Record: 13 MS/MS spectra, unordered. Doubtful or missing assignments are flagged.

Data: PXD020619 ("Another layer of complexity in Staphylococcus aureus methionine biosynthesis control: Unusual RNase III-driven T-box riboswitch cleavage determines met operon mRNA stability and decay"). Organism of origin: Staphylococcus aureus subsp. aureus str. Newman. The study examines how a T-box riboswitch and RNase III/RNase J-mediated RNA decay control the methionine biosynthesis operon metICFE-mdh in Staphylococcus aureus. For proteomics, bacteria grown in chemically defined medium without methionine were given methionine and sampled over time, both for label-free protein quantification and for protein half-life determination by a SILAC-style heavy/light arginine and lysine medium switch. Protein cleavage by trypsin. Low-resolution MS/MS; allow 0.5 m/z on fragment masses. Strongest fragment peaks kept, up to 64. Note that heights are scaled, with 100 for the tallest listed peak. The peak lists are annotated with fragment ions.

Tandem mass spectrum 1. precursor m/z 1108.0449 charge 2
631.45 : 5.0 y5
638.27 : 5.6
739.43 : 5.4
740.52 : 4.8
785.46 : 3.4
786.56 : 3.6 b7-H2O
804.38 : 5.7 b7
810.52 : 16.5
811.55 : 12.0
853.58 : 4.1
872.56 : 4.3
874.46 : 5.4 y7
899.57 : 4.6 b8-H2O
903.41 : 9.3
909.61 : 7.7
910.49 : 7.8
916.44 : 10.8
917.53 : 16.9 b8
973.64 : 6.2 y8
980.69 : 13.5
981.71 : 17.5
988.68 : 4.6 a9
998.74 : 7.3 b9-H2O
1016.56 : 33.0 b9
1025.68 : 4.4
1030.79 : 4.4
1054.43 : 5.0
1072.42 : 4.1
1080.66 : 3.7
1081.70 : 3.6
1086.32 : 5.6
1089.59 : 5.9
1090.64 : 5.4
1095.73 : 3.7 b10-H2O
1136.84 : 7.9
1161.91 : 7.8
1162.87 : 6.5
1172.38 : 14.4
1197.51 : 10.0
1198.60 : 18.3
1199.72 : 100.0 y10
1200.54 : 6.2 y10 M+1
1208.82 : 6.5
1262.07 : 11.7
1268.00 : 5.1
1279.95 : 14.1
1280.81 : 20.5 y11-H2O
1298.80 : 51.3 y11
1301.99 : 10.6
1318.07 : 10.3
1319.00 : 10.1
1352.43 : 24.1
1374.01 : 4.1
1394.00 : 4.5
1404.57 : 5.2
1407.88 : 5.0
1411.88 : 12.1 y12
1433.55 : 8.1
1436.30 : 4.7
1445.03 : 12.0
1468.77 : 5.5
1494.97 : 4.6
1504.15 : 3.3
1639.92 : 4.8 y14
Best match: M(ox)AEDIDLIVPEVNEPTFTR(+10)
Probability: 0.90
Chemical formula: C90[13C]6H153N19[15N]4O34S; Calculated monoisotopic mass: 2214.0754 Da; Protein: Aspartate-semialdehyde dehydrogenase (asd, A0A0H3KGC8); Location: 100-118; Order not fixed by the main ion series: M1-I5, D6-L7, P10-E11, N13-E14, P15-R19

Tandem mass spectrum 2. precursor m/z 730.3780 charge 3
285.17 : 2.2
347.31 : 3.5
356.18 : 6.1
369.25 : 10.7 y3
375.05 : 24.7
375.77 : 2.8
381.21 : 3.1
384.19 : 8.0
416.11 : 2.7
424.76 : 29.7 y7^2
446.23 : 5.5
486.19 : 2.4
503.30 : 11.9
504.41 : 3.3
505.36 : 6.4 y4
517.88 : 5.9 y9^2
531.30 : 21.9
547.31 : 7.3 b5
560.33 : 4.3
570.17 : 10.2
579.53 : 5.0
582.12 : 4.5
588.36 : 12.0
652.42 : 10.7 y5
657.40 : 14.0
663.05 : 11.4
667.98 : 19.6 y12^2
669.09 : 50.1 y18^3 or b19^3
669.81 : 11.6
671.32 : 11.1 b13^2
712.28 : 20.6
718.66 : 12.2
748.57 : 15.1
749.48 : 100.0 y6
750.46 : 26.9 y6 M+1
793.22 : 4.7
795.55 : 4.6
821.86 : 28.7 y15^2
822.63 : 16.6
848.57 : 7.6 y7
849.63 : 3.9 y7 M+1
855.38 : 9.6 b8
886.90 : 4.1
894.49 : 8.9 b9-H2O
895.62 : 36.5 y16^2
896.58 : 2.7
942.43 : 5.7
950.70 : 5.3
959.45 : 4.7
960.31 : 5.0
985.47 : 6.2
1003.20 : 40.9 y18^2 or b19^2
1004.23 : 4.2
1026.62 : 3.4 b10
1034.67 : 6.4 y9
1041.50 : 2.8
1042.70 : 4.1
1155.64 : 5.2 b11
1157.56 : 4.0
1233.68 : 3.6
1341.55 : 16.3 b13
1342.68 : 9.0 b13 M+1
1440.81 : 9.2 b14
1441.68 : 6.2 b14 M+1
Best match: ALSQFGK(+8)DGNEGEVPFK(+8)PSR(+10)
Probability: 0.99
Chemical formula: C77[13C]18H147N19[15N]8O31; Calculated monoisotopic mass: 2188.1123 Da; Protein: Aconitate hydratase A (acnA, P63433); Location: 66-85; Order not fixed by the main ion series: A1-Q4, G6-D8, G9-N10, G12-E13, P18-R20

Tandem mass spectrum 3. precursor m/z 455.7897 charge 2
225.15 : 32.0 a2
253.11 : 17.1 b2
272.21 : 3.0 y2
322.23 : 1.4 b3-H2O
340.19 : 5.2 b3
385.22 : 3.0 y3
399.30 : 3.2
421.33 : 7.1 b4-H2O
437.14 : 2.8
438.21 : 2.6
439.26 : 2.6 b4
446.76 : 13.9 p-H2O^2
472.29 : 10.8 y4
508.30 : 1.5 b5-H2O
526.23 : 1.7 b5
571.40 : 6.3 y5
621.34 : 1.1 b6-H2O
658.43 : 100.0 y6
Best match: (+26)-LISVSLPR
Probability: 0.70
Runners-up: anything else (confidence 0.30)

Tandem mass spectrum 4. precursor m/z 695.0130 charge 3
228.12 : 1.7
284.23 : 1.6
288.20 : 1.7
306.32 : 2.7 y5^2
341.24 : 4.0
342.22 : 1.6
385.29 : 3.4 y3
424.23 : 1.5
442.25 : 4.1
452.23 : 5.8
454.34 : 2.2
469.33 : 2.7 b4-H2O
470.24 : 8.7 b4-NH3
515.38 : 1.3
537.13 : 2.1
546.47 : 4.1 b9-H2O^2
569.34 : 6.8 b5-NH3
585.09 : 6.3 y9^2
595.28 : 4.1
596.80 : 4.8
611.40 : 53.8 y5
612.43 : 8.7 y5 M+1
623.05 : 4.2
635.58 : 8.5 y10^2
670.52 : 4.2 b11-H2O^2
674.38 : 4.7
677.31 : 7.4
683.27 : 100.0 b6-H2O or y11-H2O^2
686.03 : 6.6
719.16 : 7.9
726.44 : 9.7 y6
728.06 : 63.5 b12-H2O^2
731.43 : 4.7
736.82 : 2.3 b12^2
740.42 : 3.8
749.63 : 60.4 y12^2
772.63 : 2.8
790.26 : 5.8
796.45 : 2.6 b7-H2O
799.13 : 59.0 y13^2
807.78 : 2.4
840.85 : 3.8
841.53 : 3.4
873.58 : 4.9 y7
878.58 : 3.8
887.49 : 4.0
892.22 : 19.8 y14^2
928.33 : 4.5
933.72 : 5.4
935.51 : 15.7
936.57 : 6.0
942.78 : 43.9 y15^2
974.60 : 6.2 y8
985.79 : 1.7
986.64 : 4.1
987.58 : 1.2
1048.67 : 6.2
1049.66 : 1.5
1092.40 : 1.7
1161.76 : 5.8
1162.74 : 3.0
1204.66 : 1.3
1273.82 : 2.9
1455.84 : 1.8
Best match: QATWVDLTH(cam)TFDPEIPR
Probability: 0.85
Runners-up: anything else (confidence 0.15)
Chemical formula: C94H139N25O29; Calculated monoisotopic mass: 2082.0171 Da; Protein: Uncharacterized protein (NWMN_0347, A0A0H3K6W6); Location: 15-31; Order not fixed by the main ion series: Q1-A2, D6-L7, P13-E14, I15-R17

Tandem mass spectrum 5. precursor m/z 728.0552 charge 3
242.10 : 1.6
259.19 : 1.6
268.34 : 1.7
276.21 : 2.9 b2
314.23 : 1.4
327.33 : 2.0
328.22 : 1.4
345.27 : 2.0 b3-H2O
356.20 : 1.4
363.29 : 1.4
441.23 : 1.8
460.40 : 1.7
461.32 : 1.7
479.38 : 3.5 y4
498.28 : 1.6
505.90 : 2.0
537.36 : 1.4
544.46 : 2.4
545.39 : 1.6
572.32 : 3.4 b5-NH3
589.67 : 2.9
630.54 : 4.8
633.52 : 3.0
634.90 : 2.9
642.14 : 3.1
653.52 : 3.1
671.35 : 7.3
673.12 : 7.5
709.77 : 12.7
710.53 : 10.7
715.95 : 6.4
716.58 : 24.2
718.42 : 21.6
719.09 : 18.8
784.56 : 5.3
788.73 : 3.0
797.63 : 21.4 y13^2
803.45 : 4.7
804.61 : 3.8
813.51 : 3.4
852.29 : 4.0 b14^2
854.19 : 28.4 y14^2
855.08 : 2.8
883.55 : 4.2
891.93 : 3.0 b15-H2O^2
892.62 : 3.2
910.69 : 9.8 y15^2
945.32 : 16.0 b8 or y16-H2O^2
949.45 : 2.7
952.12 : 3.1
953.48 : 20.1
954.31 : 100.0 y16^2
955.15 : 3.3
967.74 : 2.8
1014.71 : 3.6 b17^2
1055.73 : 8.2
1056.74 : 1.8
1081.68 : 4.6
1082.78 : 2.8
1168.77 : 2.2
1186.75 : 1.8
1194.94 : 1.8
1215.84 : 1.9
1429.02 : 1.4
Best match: FQSLLNELNLEHHQPLNK(+8)
Probability: 0.99
Chemical formula: C91[13C]6H152N26[15N]2O29; Calculated monoisotopic mass: 2181.1422 Da; Protein: Uncharacterized protein (NWMN_0874, A0A0H3K7V4); Location: 164-181; Order not fixed by the main ion series: F1-Q2, N6-Q14, P15-N17

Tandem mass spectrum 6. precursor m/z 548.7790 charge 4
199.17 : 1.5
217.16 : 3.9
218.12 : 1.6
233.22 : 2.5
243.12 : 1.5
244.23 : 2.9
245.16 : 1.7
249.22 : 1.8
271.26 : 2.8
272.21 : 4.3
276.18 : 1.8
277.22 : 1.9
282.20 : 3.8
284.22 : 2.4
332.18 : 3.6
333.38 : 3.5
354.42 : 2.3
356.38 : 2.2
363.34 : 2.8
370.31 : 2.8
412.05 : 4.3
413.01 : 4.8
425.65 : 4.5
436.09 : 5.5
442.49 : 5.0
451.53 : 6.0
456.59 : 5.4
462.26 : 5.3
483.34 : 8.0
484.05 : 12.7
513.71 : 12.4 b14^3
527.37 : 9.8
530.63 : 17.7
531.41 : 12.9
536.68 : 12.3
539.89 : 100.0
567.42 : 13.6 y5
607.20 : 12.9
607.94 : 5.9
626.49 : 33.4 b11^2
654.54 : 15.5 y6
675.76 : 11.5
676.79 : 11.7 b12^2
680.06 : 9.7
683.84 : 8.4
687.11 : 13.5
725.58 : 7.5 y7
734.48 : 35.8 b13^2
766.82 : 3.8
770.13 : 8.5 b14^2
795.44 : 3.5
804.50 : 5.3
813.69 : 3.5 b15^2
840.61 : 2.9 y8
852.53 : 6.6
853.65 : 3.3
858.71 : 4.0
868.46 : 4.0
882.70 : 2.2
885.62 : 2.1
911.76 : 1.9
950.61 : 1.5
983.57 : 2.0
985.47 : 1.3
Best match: R(+10)VEAVGHETFDTDASVDVVK(+8)
Probability: 0.75
Runners-up: anything else (confidence 0.25)

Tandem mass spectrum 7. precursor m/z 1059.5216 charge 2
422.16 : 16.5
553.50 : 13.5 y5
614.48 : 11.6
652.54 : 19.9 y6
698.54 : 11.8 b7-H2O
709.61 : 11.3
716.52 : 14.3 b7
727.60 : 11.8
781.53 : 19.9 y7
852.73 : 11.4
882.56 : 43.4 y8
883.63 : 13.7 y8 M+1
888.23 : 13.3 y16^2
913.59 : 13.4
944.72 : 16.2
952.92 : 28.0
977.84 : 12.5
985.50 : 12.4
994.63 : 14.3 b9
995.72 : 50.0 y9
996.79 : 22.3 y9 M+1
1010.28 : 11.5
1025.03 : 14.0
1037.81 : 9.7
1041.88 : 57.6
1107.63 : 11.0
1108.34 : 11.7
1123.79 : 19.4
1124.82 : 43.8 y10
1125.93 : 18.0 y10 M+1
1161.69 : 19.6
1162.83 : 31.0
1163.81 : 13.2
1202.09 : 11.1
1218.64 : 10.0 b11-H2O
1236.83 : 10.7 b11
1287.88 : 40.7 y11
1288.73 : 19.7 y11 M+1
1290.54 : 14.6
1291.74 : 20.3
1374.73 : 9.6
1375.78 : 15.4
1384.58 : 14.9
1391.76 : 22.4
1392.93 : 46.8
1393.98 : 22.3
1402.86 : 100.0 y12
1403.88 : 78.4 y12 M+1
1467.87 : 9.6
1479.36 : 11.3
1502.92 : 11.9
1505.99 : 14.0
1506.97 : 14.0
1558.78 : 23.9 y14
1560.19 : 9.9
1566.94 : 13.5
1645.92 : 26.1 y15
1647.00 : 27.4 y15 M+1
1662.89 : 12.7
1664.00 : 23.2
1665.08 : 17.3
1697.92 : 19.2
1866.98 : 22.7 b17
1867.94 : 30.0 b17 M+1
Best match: TLEESGVDYELTEVMGLPK(+8)
Probability: 0.99
Chemical formula: C86[13C]6H148N18[15N]2O34S; Calculated monoisotopic mass: 2117.0330 Da; Protein: Uncharacterized protein (NWMN_0947, A0A0H3K7Y9); Location: 349-367; Order not fixed by the main ion series: T1-E3, G6-V7, M15-L17, P18-K19

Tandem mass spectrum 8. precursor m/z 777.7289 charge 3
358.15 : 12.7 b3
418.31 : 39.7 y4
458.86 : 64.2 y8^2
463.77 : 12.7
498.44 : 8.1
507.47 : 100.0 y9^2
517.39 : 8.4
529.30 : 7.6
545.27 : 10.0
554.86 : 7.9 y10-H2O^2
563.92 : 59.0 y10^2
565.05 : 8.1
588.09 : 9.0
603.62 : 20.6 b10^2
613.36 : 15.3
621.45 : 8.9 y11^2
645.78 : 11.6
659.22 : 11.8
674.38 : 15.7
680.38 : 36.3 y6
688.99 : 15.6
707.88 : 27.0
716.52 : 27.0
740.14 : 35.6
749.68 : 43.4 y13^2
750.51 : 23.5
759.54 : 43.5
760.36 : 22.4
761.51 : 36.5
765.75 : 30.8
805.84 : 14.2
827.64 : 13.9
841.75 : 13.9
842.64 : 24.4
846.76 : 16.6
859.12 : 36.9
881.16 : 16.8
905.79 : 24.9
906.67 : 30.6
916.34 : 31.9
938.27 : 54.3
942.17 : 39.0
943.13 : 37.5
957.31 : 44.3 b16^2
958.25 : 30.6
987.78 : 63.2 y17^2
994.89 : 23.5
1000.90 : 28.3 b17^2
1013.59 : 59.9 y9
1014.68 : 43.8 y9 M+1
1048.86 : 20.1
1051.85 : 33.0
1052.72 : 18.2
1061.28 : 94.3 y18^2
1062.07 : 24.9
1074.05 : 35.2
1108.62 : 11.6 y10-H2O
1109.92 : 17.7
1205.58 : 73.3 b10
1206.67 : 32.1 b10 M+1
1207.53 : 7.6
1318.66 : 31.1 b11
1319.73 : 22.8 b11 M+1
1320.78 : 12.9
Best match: (+26)-IAFSC(cam)VEKEDIPHVFDSIAK
Probability: 0.65
Runners-up: anything else (confidence 0.35)

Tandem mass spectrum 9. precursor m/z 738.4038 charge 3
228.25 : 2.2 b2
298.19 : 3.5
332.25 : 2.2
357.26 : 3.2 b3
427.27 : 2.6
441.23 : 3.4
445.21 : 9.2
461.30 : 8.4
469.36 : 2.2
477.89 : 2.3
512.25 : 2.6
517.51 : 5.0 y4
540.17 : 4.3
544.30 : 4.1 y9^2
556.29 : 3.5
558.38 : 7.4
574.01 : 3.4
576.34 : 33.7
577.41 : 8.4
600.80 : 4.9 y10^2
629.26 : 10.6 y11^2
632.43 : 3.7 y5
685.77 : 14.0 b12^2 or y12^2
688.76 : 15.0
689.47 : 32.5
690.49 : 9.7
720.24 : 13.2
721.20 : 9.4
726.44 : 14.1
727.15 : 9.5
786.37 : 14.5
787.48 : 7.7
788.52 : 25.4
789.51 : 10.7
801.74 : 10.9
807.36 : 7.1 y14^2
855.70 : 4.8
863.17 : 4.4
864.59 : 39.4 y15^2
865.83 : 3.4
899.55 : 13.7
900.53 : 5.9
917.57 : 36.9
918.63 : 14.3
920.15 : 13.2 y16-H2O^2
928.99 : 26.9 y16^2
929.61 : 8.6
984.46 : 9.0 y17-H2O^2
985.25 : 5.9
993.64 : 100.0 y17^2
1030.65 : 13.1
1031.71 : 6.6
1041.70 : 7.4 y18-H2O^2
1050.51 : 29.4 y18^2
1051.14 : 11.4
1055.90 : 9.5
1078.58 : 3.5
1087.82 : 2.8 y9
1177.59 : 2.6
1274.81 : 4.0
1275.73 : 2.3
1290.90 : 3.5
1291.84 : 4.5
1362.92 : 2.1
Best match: INEENNELGIDQLVDIIK(+8)K(+8)
Probability: 0.99
Chemical formula: C83[13C]12H161N21[15N]4O34; Calculated monoisotopic mass: 2212.1922 Da; Protein: Putative pre-16S rRNA nuclease (NWMN_1517, A6QHF7); Location: 36-54; Order not fixed by the main ion series: N6-L8, D11-V14, I16-K19

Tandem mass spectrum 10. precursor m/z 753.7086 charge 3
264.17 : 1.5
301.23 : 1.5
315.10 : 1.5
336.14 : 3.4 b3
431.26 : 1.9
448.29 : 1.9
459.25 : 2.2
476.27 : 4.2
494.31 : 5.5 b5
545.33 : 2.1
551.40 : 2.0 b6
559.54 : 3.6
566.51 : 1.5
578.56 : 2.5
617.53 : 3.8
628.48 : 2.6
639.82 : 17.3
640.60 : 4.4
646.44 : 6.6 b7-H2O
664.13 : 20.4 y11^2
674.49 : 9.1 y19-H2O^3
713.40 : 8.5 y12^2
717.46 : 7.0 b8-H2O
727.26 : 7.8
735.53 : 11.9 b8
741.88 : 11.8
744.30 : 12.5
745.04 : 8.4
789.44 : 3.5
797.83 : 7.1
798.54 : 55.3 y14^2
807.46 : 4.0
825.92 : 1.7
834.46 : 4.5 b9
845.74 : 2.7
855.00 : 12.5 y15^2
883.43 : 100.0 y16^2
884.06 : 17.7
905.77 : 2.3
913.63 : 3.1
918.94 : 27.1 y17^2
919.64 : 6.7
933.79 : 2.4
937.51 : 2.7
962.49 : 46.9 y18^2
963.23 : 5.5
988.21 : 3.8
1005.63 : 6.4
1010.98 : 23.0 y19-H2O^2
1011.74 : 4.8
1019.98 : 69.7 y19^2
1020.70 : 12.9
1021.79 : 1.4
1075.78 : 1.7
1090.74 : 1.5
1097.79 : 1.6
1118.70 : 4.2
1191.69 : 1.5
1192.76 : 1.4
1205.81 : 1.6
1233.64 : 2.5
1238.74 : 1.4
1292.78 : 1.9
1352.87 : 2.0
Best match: GYDSAGIAVVNDDNTTVFK(+8)EK(+8)
Probability: 0.99
Chemical formula: C85[13C]12H151N21[15N]4O36; Calculated monoisotopic mass: 2258.1038 Da; Protein: Glutamine--fructose-6-phosphate aminotransferase [isomerizing] (glmS, P64227); Location: 28-48; Order not fixed by the main ion series: G1-Y2, N11-K21

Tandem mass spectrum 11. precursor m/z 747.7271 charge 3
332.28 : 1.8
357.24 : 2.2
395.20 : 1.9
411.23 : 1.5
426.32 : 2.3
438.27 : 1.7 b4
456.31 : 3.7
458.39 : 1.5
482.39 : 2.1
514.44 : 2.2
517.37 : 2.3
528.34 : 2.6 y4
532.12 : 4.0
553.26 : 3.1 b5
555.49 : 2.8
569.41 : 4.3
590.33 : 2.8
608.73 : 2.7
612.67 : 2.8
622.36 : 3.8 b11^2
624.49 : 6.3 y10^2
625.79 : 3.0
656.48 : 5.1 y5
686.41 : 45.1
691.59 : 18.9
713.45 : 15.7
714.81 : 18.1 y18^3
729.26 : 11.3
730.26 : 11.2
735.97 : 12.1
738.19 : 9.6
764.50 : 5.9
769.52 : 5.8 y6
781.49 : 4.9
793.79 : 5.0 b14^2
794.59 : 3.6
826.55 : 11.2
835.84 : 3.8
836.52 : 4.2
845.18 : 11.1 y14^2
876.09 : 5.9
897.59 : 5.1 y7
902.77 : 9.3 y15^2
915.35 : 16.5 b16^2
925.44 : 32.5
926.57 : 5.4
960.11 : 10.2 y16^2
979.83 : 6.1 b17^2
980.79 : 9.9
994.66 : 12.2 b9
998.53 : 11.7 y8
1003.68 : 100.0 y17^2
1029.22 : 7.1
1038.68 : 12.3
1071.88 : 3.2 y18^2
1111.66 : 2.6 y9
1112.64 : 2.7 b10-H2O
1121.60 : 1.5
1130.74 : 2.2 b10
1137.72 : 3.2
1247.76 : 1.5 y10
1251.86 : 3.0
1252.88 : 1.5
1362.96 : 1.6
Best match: VK(+8)SDDQVVDK(+8)LTQLQDEEK(+8)
Probability: 0.99
Chemical formula: C75[13C]18H157N19[15N]6O37; Calculated monoisotopic mass: 2240.1598 Da; Protein: Alanine--tRNA ligase (alaS, A6QHF9); Location: 724-742; Order not fixed by the main ion series: Q6-D9, E18-K19

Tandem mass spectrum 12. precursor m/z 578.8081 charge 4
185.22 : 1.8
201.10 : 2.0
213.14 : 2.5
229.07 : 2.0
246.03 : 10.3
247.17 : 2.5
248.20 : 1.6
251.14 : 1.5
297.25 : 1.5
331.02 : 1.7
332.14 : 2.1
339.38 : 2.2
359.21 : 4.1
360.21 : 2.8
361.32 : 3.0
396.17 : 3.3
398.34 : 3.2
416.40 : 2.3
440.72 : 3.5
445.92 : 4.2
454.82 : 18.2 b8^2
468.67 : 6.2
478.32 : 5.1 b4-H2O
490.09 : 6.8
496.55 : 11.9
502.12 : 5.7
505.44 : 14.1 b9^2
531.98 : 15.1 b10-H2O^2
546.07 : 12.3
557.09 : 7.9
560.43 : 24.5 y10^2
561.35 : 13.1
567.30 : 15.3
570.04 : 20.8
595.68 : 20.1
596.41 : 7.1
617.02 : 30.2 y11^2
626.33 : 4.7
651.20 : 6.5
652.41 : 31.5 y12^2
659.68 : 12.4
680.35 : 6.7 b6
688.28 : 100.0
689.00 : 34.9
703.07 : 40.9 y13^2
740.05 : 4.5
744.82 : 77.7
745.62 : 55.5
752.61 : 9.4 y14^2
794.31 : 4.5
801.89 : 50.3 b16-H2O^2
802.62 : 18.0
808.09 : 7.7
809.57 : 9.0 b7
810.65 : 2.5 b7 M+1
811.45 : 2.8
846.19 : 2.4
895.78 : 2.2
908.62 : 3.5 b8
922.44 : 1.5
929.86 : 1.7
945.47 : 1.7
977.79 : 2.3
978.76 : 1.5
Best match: ER(+10)LSPSEVTAIADALGQLR(+10)HE
Probability: 0.90
Chemical formula: C85[13C]12H162N22[15N]8O34; Calculated monoisotopic mass: 2311.2035 Da; Protein: Uncharacterized protein (NWMN_1818, A0A0H3KDS2); Location: 46-66; Order not fixed by the main ion series: E1-S6, A12-E21

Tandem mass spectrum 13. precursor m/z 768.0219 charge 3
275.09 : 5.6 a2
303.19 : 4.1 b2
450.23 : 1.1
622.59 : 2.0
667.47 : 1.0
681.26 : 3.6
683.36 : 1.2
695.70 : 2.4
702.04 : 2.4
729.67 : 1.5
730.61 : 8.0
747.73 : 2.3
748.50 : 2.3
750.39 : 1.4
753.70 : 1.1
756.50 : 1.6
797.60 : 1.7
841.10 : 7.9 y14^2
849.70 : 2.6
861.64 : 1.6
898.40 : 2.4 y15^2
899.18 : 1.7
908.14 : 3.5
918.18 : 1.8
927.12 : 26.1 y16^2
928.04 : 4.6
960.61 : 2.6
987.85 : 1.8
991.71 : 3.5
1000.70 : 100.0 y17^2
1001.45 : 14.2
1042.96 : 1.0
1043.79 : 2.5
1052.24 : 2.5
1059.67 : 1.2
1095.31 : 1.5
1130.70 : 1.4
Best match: (+26)-LYFGDSVETDEDISKEWSR
Probability: 0.35
Runners-up: anything else (confidence 0.65)